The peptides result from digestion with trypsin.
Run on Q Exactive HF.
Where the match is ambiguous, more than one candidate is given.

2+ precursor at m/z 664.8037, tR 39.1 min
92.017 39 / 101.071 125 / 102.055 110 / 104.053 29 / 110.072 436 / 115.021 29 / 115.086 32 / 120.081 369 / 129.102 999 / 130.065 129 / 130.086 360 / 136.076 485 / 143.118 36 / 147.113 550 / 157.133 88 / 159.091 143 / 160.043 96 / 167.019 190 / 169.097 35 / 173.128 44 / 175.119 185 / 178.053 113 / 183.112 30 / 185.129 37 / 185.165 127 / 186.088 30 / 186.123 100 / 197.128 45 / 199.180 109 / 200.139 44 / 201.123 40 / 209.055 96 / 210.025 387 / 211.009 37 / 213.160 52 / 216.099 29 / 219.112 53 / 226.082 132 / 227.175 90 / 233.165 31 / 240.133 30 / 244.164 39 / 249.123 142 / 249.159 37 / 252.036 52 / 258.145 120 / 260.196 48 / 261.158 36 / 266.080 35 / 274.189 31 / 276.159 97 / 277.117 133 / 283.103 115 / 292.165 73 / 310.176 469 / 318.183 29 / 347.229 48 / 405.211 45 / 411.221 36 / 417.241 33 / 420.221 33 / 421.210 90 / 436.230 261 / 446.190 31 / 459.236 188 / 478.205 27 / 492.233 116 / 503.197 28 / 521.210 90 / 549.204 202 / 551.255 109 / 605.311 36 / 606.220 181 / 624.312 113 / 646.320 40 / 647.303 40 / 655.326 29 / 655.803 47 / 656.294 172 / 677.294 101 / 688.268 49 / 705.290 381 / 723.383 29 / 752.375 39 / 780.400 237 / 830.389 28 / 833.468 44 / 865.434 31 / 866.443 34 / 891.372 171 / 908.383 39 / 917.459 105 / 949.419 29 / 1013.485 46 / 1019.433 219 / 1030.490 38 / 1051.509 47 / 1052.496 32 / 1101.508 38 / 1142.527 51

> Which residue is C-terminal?
Lysine (K).

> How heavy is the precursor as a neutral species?
1327.593 Da. Working: subtract the proton mass 1.00728 from the m/z, then multiply by 2.

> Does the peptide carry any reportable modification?
Yes, the following: cyclisation to pyroglutamate on the N-terminus.

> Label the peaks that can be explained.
{"immonium Q": 101.071, "immonium E": 102.055, "immonium H": 110.072, "y1-18": 129.102, "y1-17": 130.086, "immonium Y": 136.076, "y1": 147.113, "immonium W": 159.091, "b2-17": 209.055, "b2": 226.082, "b3-17": 266.080, "b3": 283.103, "y2-18": 292.165, "y2": 310.176, "y3-18": 420.221, "y3-17": 421.210, "b8(2+)": 446.190, "y7(2+)": 459.236, "internal WQY": 478.205, "a5": 521.210, "b5": 549.204, "b6": 606.220, "y4": 624.312, "p-18(2+)": 655.803, "p-17(2+)": 656.294, "a7": 677.294, "b7-17": 688.268, "b7": 705.290, "y5": 723.383, "y6": 780.400, "b8": 891.372, "y7": 917.459, "b9": 1019.433}

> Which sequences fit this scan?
{"[-17.0265]-QNGEHGVWQYK": 0.99}

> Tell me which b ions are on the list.
b2, b3, b5, b6, b7, b8 and b9.